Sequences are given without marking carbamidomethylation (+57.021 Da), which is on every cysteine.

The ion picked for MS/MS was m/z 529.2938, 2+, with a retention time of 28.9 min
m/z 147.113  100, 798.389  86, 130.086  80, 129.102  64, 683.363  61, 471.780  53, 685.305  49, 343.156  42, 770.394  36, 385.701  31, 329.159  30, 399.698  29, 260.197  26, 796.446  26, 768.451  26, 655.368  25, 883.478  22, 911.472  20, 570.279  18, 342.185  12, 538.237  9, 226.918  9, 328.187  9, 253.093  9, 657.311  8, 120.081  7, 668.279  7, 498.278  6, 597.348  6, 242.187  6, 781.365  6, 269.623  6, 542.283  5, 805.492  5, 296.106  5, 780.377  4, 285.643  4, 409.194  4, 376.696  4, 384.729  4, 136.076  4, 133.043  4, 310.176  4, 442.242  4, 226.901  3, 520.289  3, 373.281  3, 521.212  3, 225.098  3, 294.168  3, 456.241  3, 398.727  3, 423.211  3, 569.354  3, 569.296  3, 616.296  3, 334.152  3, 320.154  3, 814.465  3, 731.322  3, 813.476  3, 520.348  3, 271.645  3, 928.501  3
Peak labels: 147.113 is y1+ | 260.197 is y2+ | 373.281 is y3+ | 520.348 is y4+ | 805.492 is y6+ | 471.780 is y7++ | 253.093 is b2+ | 409.194 is b3+ | 538.237 is b4+ | 269.623 is b4++ | 685.305 is b5+ | 343.156 is b5++ | 798.389 is b6+ | 399.698 is b6++ | 911.472 is b7+ | 456.241 is b7++ | 129.102 is y1-H2O+ | 130.086 is y1-NH3+ | 242.187 is y2-H2O+ | 521.212 is b4-NH3+ | 668.279 is b5-NH3+ | 334.152 is b5-H2O++ | 780.377 is b6-H2O+ | 781.365 is b6-NH3+ | 225.098 is a2+ | 657.311 is a5+ | 770.394 is a6+ | 883.478 is a7+ | 520.289 is p-H2O++ | 294.168 is int. HR | 423.211 is int. HRE | 570.279 is int. HREF | 120.081 is imm. F
Matches: {"DHREFLIK": 0.99}
Mods: none
Molecular formula: C48H76N14O13
Intensity explained: 70%
Backbone bonds with an ion: 7 of 7
Order taken from the database: none

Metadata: Protease for the digest: trypsin. Spectra were acquired by HCD fragmentation; the instrument was Orbitrap Exploris 480.